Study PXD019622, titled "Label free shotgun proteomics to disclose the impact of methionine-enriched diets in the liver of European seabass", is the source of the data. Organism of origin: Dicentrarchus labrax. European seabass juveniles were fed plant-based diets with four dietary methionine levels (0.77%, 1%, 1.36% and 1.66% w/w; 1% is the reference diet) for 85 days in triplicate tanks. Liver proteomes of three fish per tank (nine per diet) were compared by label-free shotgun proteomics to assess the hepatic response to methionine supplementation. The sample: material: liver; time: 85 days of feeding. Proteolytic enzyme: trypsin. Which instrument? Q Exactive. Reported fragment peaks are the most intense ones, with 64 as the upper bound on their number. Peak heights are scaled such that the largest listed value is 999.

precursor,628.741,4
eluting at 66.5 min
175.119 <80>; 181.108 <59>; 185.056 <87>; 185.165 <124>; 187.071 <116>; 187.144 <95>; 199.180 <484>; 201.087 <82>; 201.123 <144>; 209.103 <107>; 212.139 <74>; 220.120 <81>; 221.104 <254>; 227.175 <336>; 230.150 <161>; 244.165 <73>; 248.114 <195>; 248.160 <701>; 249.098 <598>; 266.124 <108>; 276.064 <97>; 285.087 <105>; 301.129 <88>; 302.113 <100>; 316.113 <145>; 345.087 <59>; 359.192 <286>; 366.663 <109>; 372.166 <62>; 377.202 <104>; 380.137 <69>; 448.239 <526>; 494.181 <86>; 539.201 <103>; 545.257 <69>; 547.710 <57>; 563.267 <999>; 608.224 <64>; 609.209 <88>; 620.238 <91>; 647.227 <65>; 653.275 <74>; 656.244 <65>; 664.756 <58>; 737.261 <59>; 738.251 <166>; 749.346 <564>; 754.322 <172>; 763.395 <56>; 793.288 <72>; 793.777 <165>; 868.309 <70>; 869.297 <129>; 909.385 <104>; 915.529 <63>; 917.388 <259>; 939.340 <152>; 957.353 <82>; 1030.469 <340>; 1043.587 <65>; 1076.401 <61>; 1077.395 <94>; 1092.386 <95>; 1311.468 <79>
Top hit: QHMDNEMAHYAC[+57.0215]DC[+57.0215]WDAETK
P(correct): 99%
Competing matches: -
Modifications: carbamidomethylation on C12 and carbamidomethylation on C14 | Share of listed intensity explained: 68% | Backbone bonds with an ion: 9 of 19 | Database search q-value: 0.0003 | Observed mass: 2510.935 Da
Annotation: 181.108 [int. AH-CO]; 187.071 [int. DA]; 201.087 [int. AE]; 209.103 [int. AH]; 230.150 [y2-H2O]; 248.114 [b2-H2O]; 248.160 [y2]; 249.098 [b2-NH3]; 266.124 [b2]; 276.064 [int. C[+57.0215]D]; 301.129 [int. HY]; 302.113 [int. WD]; 316.113 [int. DAE]; 359.192 [y3-H2O]; 366.663 [y6-NH3 2+]; 372.166 [int. AHY]; 377.202 [y3]; 380.137 [b3-NH3]; 448.239 [y4]; 494.181 [b4-H2O]; 539.201 [b9-NH3 2+]; 545.257 [y5-H2O]; 547.710 [b9 2+]; 563.267 [y5]; 608.224 [b5-H2O]; 609.209 [b5-NH3]; 620.238 [b10-H2O 2+]; 656.244 [b11-NH3 2+]; 664.756 [b11 2+]; 737.261 [b6-H2O]; 738.251 [b6-NH3]; 749.346 [y6]; 793.288 [b13-H2O 2+]; 793.777 [b13-NH3 2+]; 868.309 [b7-H2O]; 869.297 [b7-NH3]; 939.340 [b8-H2O]; 957.353 [b8]; 1076.401 [b9-H2O]; 1077.395 [b9-NH3]
Likely co-fragmented peptide: ILLYTNTC[+57.0215]MK (2+, m/z 628.82): 227.175 [b2]; 653.275 [y5]; 754.322 [y6]; 917.388 [y7]; 1030.469 [y8]